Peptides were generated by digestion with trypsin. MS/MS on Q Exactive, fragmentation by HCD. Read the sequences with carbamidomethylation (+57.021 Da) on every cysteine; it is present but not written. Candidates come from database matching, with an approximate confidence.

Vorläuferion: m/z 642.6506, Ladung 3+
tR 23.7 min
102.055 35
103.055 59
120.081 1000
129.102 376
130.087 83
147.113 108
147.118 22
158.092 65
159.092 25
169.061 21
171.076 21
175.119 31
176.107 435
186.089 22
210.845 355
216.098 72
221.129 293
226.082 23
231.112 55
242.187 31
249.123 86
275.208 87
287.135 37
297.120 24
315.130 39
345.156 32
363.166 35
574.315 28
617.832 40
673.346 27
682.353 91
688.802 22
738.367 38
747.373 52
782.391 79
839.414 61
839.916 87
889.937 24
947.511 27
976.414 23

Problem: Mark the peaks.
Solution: 120.08 (F immonium), 129.10 (y1-H2O), 221.13 (a2), 147.11 (y1), 682.35 (y11++), 275.21 (y2), 839.92 (y14++ M+1), 249.12 (b2), 130.09 (y1-NH3), 782.39 (y13++), 216.10 (int(TN)), 158.09 (int(NA-CO)), 839.41 (y14++), 231.11 (b2-H2O), 617.83 (y10++), 315.13 (int(NAE)), 738.37 (y12-NH3++), 287.14 (int(TNA)), 102.06 (E immonium), 363.17 (b3), 345.16 (b3-H2O), 242.19 (int(LK)), 574.32 (y9++), 947.51 (y7), 673.35 (y11-H2O++), 297.12 (int(NAE-H2O)), 889.94 (y15++), 186.09 (int(NA))

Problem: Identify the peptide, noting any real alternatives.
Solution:
1. FTNAEESSICRDQLKK [near certain, 99%]

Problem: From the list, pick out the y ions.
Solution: y1, y2, y7, y9, y10, y11, y13, y14 and y15.